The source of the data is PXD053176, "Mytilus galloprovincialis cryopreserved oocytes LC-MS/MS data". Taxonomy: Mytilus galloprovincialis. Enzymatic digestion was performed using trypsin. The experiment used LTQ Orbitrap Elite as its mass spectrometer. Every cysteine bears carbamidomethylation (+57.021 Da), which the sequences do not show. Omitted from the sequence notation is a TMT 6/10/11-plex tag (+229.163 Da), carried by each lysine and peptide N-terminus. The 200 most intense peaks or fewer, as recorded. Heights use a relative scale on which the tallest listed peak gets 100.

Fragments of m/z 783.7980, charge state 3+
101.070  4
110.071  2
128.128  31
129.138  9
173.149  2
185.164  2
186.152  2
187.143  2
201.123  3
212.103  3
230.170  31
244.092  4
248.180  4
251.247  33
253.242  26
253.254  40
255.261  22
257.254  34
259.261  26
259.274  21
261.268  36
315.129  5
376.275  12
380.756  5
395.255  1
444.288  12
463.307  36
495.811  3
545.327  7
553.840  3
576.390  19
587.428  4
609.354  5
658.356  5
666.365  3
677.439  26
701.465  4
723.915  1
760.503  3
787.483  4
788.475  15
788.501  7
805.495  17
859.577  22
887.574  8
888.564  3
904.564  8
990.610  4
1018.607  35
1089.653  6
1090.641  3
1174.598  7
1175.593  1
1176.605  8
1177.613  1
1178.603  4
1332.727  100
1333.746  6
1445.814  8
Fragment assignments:
* 376.275 = y1 +K
* 463.307 = y2 +S
* 576.390 = y3 +L
* 677.439 = y4 +T
* 805.495 = y5 +Q
* 904.564 = y6 +V
* 587.428 = b1 +K
* 701.465 = b2 +N
* 788.501 = b3 +S
* 887.574 = b4 +V
* 444.288 = b4++
* 1018.607 = b5 +M
* 1089.653 = b6 +A
* 545.327 = b6++
* 609.354 = b7++ +Q
* 1332.727 = b8 +D
* 1445.814 = b9 +L
* 787.483 = y5-H2O
* 788.475 = y5-NH3
* 658.356 = b8-NH3++
* 760.503 = a3
* 859.577 = a4
* 990.610 = a5
* 201.123 = int(LS)
* 244.092 = int(QD)
* 315.129 = int(AQD)
* 101.070 = immonium Q
* 230.170 = intact tag
* 128.128 = reporter
* 129.138 = reporter
Peptide call: KNSVMAQDLVQTLSK (prob. 0.99)
Elemental formula: C94[13C]12H184N23[15N]3O30S; Precursor mass error: +0.7 ppm; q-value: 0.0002; Order taken from the database: none